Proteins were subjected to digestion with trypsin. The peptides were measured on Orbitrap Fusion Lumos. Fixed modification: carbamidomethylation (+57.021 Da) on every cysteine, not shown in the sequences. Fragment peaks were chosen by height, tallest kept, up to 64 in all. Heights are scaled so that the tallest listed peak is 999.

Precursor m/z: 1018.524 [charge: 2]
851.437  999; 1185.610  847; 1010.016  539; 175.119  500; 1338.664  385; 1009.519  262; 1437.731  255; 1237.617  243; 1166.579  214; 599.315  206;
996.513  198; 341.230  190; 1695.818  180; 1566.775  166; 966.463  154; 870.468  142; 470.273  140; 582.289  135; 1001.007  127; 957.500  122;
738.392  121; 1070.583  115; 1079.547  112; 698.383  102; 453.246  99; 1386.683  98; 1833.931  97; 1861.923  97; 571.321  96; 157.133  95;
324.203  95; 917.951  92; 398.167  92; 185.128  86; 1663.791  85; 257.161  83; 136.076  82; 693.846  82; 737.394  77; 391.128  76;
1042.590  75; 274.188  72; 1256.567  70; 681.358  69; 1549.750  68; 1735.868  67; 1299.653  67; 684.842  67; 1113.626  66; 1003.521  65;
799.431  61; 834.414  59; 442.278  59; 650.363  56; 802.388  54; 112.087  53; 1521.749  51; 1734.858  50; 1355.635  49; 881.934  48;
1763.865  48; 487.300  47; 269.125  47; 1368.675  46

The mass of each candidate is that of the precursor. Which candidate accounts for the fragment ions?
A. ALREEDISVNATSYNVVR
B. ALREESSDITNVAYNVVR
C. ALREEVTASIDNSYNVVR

ALREEVTASIDNSYNVVR, option C.

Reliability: confident, 99%
Ion assignments:
immonium R-NH3: 112.09
immonium Y: 136.08
a2: 157.13
y1: 175.12
b2: 185.13
y2-NH3: 257.16
y2: 274.19
b3-NH3: 324.20
b3: 341.23
a4: 442.28
b4-NH3: 453.25
b4: 470.27
y4: 487.30
a5: 571.32
b5-NH3: 582.29
b5: 599.32
y5: 650.36
b6-NH3: 681.36
b13-H2O 2+: 684.84
b13 2+: 693.85
b6: 698.38
y6: 737.39
b7: 799.43
y7-NH3: 834.41
y7: 851.44
b8: 870.47
b16 2+: 881.93
y16-NH3 2+: 917.95
b9: 957.50
y8: 966.46
prec-H2O 2+: 1009.52
prec-NH3 2+: 1010.02
a10: 1042.59
b10: 1070.58
y9: 1079.55
y10: 1166.58
b11: 1185.61
y11: 1237.62
b12: 1299.65
y12: 1338.66
b13-H2O: 1368.68
b13: 1386.68
y13: 1437.73
a14: 1521.75
b14: 1549.75
y14: 1566.78
b15: 1663.79
y15: 1695.82
a17: 1833.93
b17: 1861.92